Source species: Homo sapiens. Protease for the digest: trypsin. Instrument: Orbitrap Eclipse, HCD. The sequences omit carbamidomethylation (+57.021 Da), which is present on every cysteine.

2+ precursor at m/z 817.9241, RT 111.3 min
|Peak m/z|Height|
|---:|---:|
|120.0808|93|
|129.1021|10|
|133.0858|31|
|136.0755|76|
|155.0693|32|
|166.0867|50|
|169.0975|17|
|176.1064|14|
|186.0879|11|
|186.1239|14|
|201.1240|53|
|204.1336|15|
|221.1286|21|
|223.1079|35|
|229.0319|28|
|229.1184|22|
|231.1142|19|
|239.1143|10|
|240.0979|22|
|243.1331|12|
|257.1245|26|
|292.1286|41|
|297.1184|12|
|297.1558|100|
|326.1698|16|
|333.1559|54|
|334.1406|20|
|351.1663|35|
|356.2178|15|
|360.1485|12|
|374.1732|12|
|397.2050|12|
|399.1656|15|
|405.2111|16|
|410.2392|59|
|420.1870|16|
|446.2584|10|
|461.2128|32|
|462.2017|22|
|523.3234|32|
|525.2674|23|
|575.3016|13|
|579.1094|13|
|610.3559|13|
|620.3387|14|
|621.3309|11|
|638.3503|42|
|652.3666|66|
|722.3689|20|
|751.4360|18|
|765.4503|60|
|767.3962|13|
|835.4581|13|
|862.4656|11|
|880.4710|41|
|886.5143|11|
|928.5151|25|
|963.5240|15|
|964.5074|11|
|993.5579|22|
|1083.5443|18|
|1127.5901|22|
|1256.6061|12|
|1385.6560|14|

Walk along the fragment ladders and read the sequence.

The precursor has m/z 817.9241 and charge 2+, which gives a neutral mass of 1633.834 Da.

y series (read from the C-terminus; start 19.018, water plus a proton):
y1 166.0867: +147.0689 = F
y2 223.1079: +57.0212 = G
y3 351.1663: +128.0584 = Q
From the last y ion to the intact peptide (MH+): 1283.67 = a gap of unknown composition

Starting from a proton (1.007), the b series reads from the N-terminus:
b2 229.1184: +228.1111 = maybe D + L/I, or E + V, or M + P; order not shown
b3 326.1698: +97.0514 = P
b4 397.2050: +71.0352 = A
b5 525.2674: +128.0624 = Q
b6 638.3503: +113.0829 = L/I
b7 751.4360: +113.0857 = L/I
b8 880.4710: +129.0350 = E
b9 993.5579: +113.0869 = L/I

From b 993.5579, y 351.1663 and the neutral mass: 291.12 = maybe Q + Y; order not shown

The steps fix <228.1111>PAQLLEL<291.12>QGF, where a mass stands for residues that they leave open. I and L are not distinguished.

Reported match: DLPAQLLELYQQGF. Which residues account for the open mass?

- DL: calculated 228.111, observed 228.1111
- YQ: calculated 291.122, observed 291.12
Its calculated mass is 1633.835 Da, and the precursor gives 1633.834.

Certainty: very high, 99%
Labelled peaks:
y1	166.0867
y2	223.1079
y3	351.1663
b2	229.1184
b3	326.1698
b4	397.2050
b5	525.2674
b6	638.3503
b7	751.4360
b8	880.4710
b9	993.5579
y3-H2O	333.1559
y3-NH3	334.1406
y4-H2O	461.2128
y4-NH3	462.2017
b6-H2O	620.3387
b6-NH3	621.3309
b8-H2O	862.4656
a2	201.1240
a6	610.3559
int(PAQ)	297.1558
int(LLE)	356.2178
int(LYQ)	405.2111
int(LPAQ)	410.2392
int(YQQ)	420.1870
int(PAQLL)	523.3234
int(PAQLLE)	652.3666
imm. F	120.0808
imm. Y	136.0755